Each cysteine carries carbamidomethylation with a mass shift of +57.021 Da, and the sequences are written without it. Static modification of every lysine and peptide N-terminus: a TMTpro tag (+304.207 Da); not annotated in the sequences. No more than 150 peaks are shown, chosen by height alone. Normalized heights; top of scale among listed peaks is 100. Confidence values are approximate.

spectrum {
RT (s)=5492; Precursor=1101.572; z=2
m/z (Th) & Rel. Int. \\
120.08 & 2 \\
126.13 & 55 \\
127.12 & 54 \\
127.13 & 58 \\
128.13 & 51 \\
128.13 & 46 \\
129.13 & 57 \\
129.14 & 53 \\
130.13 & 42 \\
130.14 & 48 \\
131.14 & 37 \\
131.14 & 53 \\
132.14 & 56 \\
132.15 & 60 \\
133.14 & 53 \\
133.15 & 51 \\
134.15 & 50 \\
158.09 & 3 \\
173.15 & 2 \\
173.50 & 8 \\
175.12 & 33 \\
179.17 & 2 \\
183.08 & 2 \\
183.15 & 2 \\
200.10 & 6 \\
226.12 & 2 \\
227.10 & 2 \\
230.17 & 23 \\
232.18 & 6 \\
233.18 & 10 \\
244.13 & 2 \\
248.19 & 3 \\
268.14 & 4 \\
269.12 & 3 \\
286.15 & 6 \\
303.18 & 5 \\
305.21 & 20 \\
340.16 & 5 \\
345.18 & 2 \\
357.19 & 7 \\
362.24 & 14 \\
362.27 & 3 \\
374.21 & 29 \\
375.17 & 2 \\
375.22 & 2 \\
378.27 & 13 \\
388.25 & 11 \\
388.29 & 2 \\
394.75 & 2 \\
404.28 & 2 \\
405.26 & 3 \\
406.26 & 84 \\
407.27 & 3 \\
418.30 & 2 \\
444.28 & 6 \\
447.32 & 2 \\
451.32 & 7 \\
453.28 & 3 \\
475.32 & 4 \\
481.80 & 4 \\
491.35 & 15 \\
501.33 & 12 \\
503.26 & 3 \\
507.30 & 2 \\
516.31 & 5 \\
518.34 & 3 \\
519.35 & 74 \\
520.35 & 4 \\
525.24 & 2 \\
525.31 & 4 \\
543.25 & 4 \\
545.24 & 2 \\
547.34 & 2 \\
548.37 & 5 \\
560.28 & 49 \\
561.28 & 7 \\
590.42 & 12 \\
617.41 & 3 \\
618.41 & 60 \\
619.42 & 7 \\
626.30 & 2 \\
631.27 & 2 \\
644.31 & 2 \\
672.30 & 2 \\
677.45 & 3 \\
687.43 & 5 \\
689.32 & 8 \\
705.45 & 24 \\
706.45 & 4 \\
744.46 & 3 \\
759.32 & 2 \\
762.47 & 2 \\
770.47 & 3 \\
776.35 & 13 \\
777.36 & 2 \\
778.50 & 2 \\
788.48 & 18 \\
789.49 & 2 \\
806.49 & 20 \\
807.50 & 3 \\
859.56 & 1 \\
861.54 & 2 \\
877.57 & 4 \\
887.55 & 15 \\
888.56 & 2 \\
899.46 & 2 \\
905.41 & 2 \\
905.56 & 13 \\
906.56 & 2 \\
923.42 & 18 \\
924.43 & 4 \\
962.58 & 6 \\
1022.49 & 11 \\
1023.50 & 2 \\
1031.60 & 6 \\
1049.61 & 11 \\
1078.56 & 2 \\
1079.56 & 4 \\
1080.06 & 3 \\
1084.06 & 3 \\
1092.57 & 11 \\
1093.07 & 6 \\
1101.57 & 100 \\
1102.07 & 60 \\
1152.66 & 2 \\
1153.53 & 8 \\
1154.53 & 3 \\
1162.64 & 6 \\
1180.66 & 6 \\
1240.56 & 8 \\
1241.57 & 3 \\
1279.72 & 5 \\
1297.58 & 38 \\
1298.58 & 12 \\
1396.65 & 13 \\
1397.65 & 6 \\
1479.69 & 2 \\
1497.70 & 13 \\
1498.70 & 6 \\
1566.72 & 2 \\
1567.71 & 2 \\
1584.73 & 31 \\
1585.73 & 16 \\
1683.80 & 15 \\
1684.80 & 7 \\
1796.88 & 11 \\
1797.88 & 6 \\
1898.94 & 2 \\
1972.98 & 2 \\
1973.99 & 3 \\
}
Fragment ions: 120.08 (immonium F) | 126.13 (reporter ion) | 127.12 (reporter ion) | 127.13 (reporter ion) | 128.13 (reporter ion) | 128.13 (reporter ion) | 129.13 (reporter ion) | 129.14 (reporter ion) | 130.13 (reporter ion) | 130.14 (reporter ion) | 131.14 (reporter ion) | 131.14 (reporter ion) | 132.14 (reporter ion) | 132.15 (reporter ion) | 133.14 (reporter ion) | 133.15 (reporter ion) | 134.15 (reporter ion) | 158.09 (y1-NH3) | 175.12 (y1) | 200.10 (AQ internal) | 226.12 (VGS-H2O internal) | 244.13 (VGS internal) | 286.15 (y2-NH3) | 303.18 (y2) | 305.21 (intact tag) | 345.18 (STVG internal) | 357.19 (y3-NH3) | 374.21 (y3) | 375.17 (VGSM internal) | 375.22 (y3 M+1) | 378.27 (a1) | 406.26 (b1) | 407.27 (b1 M+1) | 491.35 (a2) | 501.33 (b2-H2O) | 503.26 (y4) | 519.35 (b2) | 520.35 (b2 M+1) | 543.25 (y5-NH3) | 560.28 (y5) | 561.28 (y5 M+1) | 590.42 (a3) | 618.41 (b3) | 619.42 (b3 M+1) | 672.30 (y6-NH3) | 677.45 (a4) | 687.43 (b4-H2O) | 689.32 (y6) | 705.45 (b4) | 706.45 (b4 M+1) | 759.32 (y7-NH3) | 776.35 (y7) | 777.36 (y7 M+1) | 778.50 (a5) | 788.48 (b5-H2O) | 789.49 (b5-H2O M+1) | 806.49 (b5) | 807.50 (b5 M+1) | 877.57 (a6) | 887.55 (b6-H2O) | 888.56 (b6-H2O M+1) | 905.41 (y8-H2O) | 905.56 (b6) | 906.56 (b6 M+1) | 923.42 (y8) | 924.43 (y8 M+1) | 962.58 (b7) | 1022.49 (y9) | 1023.50 (y9 M+1) | 1031.60 (b8-H2O) | 1049.61 (b8) | 1092.57 (prec-H2O++) | 1093.07 (prec-H2O++ M+1) | 1101.57 (prec++) | 1102.07 (prec++ M+1) | 1152.66 (a9) | 1153.53 (y10) | 1154.53 (y10 M+1) | 1162.64 (b9-H2O) | 1180.66 (b9) | 1240.56 (y11) | 1241.57 (y11 M+1) | 1279.72 (b10) | 1297.58 (y12) | 1298.58 (y12 M+1) | 1396.65 (y13) | 1397.65 (y13 M+1) | 1479.69 (y14-H2O) | 1497.70 (y14) | 1498.70 (y14 M+1) | 1566.72 (y15-H2O) | 1584.73 (y15) | 1585.73 (y15 M+1) | 1683.80 (y16) | 1684.80 (y16 M+1) | 1796.88 (y17) | 1797.88 (y17 M+1)
Match: TLVSTVGSMVFSEGEAQR [0.99]
Elemental formula: C88[13C]7H157N23[15N]2O32S | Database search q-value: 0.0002 | Source protein: Ribosome-binding protein 1 (Rrbp1, F1M853) | Residues whose order the peaks leave open: none

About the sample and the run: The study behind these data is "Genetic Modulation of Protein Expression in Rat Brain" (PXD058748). Taxon: Rattus norvegicus. The sample: material: whole brain. Enzyme: trypsin. Setup: Orbitrap Fusion, HCD.